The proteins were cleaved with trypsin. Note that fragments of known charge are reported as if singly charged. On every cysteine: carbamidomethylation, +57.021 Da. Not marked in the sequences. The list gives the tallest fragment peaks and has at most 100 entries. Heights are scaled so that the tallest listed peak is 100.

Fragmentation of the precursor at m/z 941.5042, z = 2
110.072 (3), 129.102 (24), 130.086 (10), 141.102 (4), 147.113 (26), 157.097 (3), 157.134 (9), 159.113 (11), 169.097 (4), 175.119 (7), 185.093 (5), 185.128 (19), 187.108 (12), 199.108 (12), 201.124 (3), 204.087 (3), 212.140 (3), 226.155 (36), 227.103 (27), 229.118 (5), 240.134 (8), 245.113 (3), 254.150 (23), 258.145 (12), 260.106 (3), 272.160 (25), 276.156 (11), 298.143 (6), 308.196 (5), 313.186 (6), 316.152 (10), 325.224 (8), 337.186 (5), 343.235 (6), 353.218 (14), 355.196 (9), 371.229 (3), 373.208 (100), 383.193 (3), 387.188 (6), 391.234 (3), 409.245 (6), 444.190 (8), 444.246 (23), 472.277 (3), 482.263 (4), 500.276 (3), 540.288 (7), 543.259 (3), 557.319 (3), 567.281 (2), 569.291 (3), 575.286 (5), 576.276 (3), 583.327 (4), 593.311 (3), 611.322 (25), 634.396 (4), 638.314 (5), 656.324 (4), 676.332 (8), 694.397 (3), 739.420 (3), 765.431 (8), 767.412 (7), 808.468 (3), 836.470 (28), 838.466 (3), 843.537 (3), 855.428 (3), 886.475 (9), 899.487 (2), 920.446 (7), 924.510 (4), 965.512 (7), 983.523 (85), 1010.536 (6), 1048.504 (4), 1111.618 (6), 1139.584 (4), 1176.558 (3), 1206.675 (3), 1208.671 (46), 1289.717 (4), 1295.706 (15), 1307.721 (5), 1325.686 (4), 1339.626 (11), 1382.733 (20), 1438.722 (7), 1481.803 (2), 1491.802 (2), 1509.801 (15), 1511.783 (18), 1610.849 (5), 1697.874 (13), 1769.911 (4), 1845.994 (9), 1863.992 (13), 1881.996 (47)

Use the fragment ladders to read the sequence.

Precursor m/z 941.5042, charge 2+, neutral mass 1880.994 Da.

Stepping through the y ions from the C-terminus, beginning from water plus a proton (19.018):
y1 147.113: +128.095 = K
y2 276.156: +129.043 = E
y3 373.208: +97.052 = P
y4 444.246: +71.038 = A
y5 575.286: +131.040 = M
y6 676.332: +101.046 = T
y8 886.475: +210.143 = a gap, perhaps L/I + P
y9 983.523: +97.048 = P
y10 1111.618: +128.095 = K
y11 1208.671: +97.053 = P
y12 1295.706: +87.035 = S
y13 1382.733: +87.027 = S
y14 1511.783: +129.050 = E
y15 1610.849: +99.066 = V
y16 1697.874: +87.025 = S
Intact peptide (MH+) less the final y ion: 184.13 = a gap, perhaps A + L/I

In the b series, reading runs from the N-terminus and begins at a proton (1.007):
b2 185.128: +184.121 = a gap, perhaps A + L/I
b3 272.160: +87.032 = S
b4 371.229: +99.069 = V
b5 500.276: +129.047 = E
b? 899.487: +399.211 = a gap (residues unknown)
b? 1206.675: +307.188 = a gap (residues unknown)
b? 1307.721: +101.046 = T
b? 1509.801: +202.080 = a gap, perhaps A + M, or T + T
From the last b ion to the whole peptide (MH+ - H2O): 354.19 = a gap (residues unknown)

Partial sequence: {184.121}SVESSPKP{210.143}TMAPEK.

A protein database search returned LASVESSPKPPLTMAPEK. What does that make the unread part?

184.121 Da is LA, whose residues add up to 184.121.
210.143 Da is PL, whose residues add up to 210.137.
Peptide mass: 1880.992 Da (calculated).

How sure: 99%
Annotation: {"y1-H2O": 129.102, "y1-NH3": 130.086, "internal-AP-CO": 141.102, "y1": 147.113, "internal-SP-CO": 157.097, "a2": 157.134, "internal-SV-CO": 159.113, "internal-AP": 169.097, "internal-SP": 185.093, "b2": 185.128, "internal-SV": 187.108, "internal-PE-CO": 199.108, "internal-VE-CO": 201.124, "internal-PK": 226.155, "internal-PE": 227.103, "internal-VE": 229.118, "b3-H2O": 254.150, "y2-H2O": 258.145, "b3": 272.160, "y2": 276.156, "internal-APE": 298.143, "internal-PPL": 308.196, "internal-SPK": 313.186, "internal-SVE": 316.152, "a4": 343.235, "b4-H2O": 353.218, "y3-H2O": 355.196, "b4": 371.229, "y3": 373.208, "internal-ASVE": 387.188, "internal-PPLT": 409.245, "y4": 444.246, "a5": 472.277, "b5-H2O": 482.263, "b5": 500.276, "internal-PPLTM": 540.288, "b6-H2O": 569.291, "y5": 575.286, "internal-PPLTMA": 611.322, "internal-PKPPLT": 634.396, "b7-H2O": 656.324, "y6": 676.332, "y8": 886.475, "b9": 899.487, "y9-H2O": 965.512, "y9": 983.523, "y10": 1111.618, "b12": 1206.675, "y11": 1208.671, "b13-H2O": 1289.717, "y12": 1295.706, "b13": 1307.721, "y13": 1382.733, "a15": 1481.803, "b15-H2O": 1491.802, "b15": 1509.801, "y14": 1511.783, "y15": 1610.849, "y16": 1697.874, "p": 1881.996}